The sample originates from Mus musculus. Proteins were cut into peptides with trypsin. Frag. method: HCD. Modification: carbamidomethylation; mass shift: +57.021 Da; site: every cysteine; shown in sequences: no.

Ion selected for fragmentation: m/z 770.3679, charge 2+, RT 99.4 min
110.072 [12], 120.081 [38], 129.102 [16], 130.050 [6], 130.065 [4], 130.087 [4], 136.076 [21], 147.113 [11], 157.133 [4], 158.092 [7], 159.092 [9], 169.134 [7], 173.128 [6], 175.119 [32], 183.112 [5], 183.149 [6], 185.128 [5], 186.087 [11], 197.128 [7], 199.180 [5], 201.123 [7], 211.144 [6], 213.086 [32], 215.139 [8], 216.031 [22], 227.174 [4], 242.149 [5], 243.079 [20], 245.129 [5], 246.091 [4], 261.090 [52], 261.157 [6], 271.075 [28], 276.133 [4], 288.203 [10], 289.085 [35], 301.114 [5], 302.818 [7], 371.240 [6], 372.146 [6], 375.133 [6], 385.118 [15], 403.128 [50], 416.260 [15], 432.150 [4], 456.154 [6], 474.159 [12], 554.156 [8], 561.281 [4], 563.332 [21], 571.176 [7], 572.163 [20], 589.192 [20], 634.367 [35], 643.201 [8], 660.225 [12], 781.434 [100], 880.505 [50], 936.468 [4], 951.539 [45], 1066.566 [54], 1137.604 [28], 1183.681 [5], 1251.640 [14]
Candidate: (+26)-DM(ox)NADAVFAFQLR
ID confidence: 60%
Runners-up: another sequence or form, probability 40%
Precursor neutral mass: 1538.721 Da
Fragment matches: imm F at 120.081, y1-NH3 at 158.092, y1 at 175.119, int(NA) at 186.087, int(QL) at 242.149, a2 at 261.090, b2-H2O at 271.075, int(FQ) at 276.133, y2 at 288.203, b2 at 289.085, int(NAD) at 301.114, a3 at 375.133, b3-H2O at 385.118, b3 at 403.128, y3 at 416.260, b4-H2O at 456.154, y4 at 563.332, b5-H2O at 571.176, b5-NH3 at 572.163, b5 at 589.192, y5 at 634.367, b6-NH3 at 643.201, b6 at 660.225, y6 at 781.434, y7 at 880.505, y8 at 951.539, y9 at 1066.566, y10 at 1137.604, y11 at 1251.640